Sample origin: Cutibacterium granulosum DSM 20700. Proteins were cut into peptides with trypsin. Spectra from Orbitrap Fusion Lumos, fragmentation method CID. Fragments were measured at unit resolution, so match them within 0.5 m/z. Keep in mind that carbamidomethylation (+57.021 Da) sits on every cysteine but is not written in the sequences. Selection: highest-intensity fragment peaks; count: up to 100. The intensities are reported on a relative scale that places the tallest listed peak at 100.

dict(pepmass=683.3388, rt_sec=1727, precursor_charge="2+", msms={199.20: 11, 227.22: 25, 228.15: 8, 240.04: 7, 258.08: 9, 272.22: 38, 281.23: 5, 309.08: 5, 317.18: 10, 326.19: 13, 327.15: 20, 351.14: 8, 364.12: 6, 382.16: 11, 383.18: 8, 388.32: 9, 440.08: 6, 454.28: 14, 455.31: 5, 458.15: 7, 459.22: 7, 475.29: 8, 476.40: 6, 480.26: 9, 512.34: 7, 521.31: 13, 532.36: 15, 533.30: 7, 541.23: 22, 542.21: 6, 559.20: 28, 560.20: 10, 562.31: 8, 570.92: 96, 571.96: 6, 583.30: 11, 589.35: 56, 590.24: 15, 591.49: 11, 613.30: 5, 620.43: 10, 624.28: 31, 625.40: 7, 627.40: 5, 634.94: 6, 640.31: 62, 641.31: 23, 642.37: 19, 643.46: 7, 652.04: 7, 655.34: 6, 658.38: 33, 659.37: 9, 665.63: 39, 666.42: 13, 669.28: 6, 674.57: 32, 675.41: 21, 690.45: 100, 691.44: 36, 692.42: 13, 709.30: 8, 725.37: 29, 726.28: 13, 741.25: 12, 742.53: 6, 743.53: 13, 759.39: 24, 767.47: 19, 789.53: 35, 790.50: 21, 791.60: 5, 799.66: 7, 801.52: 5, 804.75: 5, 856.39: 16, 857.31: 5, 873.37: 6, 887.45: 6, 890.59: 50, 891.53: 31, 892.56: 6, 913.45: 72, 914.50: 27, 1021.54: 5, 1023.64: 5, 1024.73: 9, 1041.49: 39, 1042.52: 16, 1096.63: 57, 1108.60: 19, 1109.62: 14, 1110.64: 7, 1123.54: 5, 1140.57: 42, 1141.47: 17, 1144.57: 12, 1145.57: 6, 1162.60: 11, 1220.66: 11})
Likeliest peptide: EQSMTVTGGSALGK (confidence 99%)
Modified residues: none
Calculated mass: 1364.6606 Da
Error: +1.8 ppm
Matched intensity: 33%
Bond coverage: 9 of 13
Observed mass: 1364.663 Da
Residues the ladder does not order: E1-Q2, S3-M4, A11-L12, G13-K14
Annotation: 258.08 = b_2, 317.18 = a_3, 327.15 = b_3-H2O, 388.32 = y_4, 458.15 = b_4-H2O, 475.29 = y_5, 532.36 = y_6, 559.20 = b_5-H2O, 589.35 = y_7, 590.24 = y_7 13C, 658.38 = b_6-H2O, 674.57 = precursor-H2O^2, 690.45 = y_8, 691.44 = y_8 13C, 759.39 = b_7-H2O, 789.53 = y_9, 790.50 = y_9 13C, 873.37 = b_9-H2O, 890.59 = y_10, 1108.60 = y_12, 1109.62 = y_12 13C, 1144.57 = b_12-H2O, 1162.60 = b_12